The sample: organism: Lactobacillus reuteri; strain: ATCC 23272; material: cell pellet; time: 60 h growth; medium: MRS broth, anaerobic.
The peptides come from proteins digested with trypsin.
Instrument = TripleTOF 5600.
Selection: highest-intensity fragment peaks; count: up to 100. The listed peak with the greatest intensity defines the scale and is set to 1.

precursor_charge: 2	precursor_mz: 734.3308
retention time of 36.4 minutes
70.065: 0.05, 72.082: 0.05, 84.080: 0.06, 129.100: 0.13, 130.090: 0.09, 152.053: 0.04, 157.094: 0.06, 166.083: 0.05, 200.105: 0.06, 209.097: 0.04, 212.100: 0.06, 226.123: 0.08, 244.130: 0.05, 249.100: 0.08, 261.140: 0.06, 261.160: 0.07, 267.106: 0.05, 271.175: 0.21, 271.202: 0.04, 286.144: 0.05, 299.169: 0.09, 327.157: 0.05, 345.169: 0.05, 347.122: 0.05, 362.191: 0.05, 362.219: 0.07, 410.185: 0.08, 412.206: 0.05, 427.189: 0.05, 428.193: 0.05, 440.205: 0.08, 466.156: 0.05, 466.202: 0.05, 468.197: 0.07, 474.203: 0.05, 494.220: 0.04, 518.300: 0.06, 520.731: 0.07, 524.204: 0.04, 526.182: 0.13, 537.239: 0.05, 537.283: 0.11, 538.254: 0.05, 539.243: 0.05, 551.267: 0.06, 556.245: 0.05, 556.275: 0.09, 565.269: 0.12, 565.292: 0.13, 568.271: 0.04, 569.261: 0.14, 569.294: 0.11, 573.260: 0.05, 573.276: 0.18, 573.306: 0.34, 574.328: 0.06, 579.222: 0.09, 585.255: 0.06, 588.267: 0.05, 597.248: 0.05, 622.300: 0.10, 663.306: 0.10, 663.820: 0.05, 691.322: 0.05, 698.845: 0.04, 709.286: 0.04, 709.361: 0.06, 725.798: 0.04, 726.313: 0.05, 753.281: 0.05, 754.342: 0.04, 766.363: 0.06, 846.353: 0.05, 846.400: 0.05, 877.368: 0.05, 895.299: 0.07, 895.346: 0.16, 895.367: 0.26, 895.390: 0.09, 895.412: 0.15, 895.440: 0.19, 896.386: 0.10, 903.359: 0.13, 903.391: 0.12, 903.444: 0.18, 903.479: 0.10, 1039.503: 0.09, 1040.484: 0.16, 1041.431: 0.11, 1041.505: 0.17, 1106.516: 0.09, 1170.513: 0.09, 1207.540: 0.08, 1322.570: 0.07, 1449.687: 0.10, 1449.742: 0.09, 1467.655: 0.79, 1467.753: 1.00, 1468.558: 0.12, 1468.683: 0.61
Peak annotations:
mz,ion
261.160,y2
362.191,y3
573.306,y5
846.400,y8
903.391,y9
1040.484,y10
520.731,y10^2
585.255,y11^2
663.306,y13^2
698.845,y14^2
200.105,b3
299.169,b4
565.269,b6
622.300,b7
766.363,b9
895.390,b10
1106.516,b12
1207.540,b13
129.100,y1-18
130.090,y1-17
244.130,y2-17
345.169,y3-17
556.275,y5-17
691.322,b8-18
877.368,b10-18
271.175,a4
537.283,a6
286.144,GVE internal
427.189,PNTN internal
70.065,imm(P)
72.082,imm(V)
84.080,imm(K-17)
896.386,b10 isotope
Candidates, best first:
1. AAGVEHGSGEPNTNK	confident
PTMs: none
Molecular formula: C59H94N20O24
Precursor error: -19.0 ppm
Bond coverage: 11 of 14
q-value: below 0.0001
Protein's organism: Limosilactobacillus reuteri
Neutral mass: 1466.647 Da
Residues the ladder does not order: S8-G9, P11-N12, N14-K15